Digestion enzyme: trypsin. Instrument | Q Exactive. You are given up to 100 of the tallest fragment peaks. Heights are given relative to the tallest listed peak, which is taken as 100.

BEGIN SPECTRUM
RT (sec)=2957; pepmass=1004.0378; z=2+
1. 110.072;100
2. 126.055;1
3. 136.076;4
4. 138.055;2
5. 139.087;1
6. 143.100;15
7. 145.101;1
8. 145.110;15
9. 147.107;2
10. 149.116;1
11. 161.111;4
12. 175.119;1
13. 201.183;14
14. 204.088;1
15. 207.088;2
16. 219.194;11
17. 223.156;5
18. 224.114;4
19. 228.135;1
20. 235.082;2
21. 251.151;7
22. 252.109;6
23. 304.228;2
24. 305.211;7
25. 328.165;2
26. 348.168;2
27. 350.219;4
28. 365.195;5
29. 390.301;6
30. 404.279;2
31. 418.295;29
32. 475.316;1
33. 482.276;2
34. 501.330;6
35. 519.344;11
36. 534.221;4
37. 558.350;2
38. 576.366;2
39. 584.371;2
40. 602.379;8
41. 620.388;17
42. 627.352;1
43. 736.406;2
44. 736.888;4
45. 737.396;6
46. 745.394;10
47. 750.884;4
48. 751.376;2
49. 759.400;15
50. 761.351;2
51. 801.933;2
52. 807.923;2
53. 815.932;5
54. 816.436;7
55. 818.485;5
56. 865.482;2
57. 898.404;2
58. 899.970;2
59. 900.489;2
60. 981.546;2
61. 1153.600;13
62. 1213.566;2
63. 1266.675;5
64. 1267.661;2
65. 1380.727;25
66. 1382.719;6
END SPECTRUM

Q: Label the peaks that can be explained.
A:
627.352,y6
418.295,b1
519.344,b2
620.388,b3
818.485,b5
981.546,b6
1153.600,b8
1266.675,b9
1380.727,b10
759.400,b11^2
815.932,b12^2
865.482,b13^2
501.330,b2-H2O
602.379,b3-H2O
750.884,b11-NH3^2
899.970,b14-H2O^2
900.489,b14-NH3^2
390.301,a1
223.156,internal HL-CO
224.114,internal NH-CO
228.135,internal LN
251.151,internal HL
252.109,internal NH
350.219,internal HLV
365.195,internal LNH
534.221,internal PTYGD
110.072,imm. H
136.076,imm. Y
305.211,tag ion
816.436,b12^2+i

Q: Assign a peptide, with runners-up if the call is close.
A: (+304.21)-LTTPTYGDLNHLVSAT (secure)

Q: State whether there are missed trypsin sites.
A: The peptide contains none.